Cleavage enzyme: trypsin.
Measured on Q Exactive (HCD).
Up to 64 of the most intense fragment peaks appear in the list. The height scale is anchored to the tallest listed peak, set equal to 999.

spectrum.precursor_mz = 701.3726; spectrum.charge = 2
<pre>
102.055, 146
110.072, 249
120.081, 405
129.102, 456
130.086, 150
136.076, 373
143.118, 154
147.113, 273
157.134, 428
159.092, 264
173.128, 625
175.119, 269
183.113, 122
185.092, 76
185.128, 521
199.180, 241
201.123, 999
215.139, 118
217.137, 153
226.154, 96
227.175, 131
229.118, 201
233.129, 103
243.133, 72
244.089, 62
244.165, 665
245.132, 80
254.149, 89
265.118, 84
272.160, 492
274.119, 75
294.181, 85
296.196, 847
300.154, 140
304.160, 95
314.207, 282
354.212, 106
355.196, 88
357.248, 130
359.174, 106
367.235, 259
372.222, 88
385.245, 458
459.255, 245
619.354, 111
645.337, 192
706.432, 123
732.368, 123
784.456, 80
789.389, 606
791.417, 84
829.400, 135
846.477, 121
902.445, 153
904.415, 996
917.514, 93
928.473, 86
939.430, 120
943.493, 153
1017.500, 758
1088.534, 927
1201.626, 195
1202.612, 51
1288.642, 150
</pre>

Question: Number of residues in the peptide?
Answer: 13 amino acid residues.

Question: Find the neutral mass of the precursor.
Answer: Neutral mass = 2 × (m/z − 1.00728) = 1400.731 Da.

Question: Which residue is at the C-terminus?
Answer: K = lysine.

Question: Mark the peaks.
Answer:
| m/z | ion |
|---|---|
| 129.102 | y(1)-H2O |
| 130.086 | y(1)-NH3 |
| 147.113 | y(1) |
| 157.134 | int. IA-CO |
| 159.092 | imm. W |
| 173.128 | a(2) |
| 183.113 | b(2)-H2O |
| 185.128 | int. IA |
| 201.123 | b(2) |
| 226.154 | y(2)-H2O |
| 229.118 | int. LD |
| 244.165 | y(2) |
| 254.149 | int. SIA-H2O |
| 272.160 | int. SIA |
| 274.119 | int. SW |
| 296.196 | b(3)-H2O |
| 300.154 | int. ALD |
| 314.207 | b(3) |
| 354.212 | y(3)-H2O |
| 355.196 | y(3)-NH3 |
| 357.248 | a(4) |
| 367.235 | b(4)-H2O |
| 372.222 | y(3) |
| 385.245 | b(4) |
| 459.255 | y(4) |
| 645.337 | y(5) |
| 732.368 | y(6) |
| 789.389 | y(7) |
| 904.415 | y(8) |
| 943.493 | b(9) |
| 1017.500 | y(9) |
| 1088.534 | y(10) |
| 1201.626 | y(11) |
| 1288.642 | y(12) |

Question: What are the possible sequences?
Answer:
  ISIALDGSWSQPK - 99%

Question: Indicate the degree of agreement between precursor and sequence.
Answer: The computed m/z is 701.3723; the error is therefore +0.5 ppm.

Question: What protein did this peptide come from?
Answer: Myrosinase 1-like (PSYICH_LOCUS5521, A0A9P0CJT8), residues 241 to 253.

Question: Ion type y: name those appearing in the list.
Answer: y1, y2, y3, y4, y5, y6, y7, y8, y9, y10, y11 and y12.

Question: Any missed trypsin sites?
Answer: No.